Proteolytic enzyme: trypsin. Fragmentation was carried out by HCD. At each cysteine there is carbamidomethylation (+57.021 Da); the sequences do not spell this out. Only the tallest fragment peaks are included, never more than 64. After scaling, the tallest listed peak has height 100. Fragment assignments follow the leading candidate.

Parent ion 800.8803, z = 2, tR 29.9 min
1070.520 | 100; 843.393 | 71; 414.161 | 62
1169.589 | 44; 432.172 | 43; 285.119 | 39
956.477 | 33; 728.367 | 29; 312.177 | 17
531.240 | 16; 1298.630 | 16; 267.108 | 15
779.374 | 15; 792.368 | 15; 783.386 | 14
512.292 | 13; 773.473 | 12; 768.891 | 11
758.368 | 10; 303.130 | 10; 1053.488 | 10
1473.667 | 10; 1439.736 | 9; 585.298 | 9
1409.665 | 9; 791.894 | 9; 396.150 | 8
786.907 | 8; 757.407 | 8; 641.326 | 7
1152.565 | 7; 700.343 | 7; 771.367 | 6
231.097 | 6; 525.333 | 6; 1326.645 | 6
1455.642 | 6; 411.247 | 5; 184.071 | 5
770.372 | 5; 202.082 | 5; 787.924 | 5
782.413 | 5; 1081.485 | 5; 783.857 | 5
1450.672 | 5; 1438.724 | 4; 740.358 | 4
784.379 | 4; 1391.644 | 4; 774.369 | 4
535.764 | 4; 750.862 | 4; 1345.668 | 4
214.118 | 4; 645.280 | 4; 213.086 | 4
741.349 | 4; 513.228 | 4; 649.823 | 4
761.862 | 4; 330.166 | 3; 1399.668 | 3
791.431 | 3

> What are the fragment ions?
1070.520 y9; 843.393 y7; 414.161 b4-H2O; 1169.589 y10; 432.172 b4; 285.119 b3-H2O; 956.477 y8; 728.367 y6; 312.177 y2; 531.240 b5; 1298.630 y11; 792.368 precursor-NH3 2+; 512.292 y4; 758.368 b7; 303.130 b3; 1053.488 y9-NH3; 585.298 y10 2+; 1152.565 y10-NH3; 700.343 y12 2+; 231.097 internal TE; 411.247 y3; 184.071 b2-H2O; 202.082 b2; 740.358 b7-H2O; 535.764 y9 2+; 750.862 y13 2+; 214.118 internal VN; 645.280 b6; 213.086 internal TE-H2O; 513.228 b5-H2O; 649.823 y11 2+; 330.166 internal TEV; 1399.668 y12

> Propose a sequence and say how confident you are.
#1 (carb)-GTTEVNIDSETVHR (prob. 99%)

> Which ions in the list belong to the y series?
y2, y3, y4, y6, y7, y8, y9, y10, y11, y12 and y13.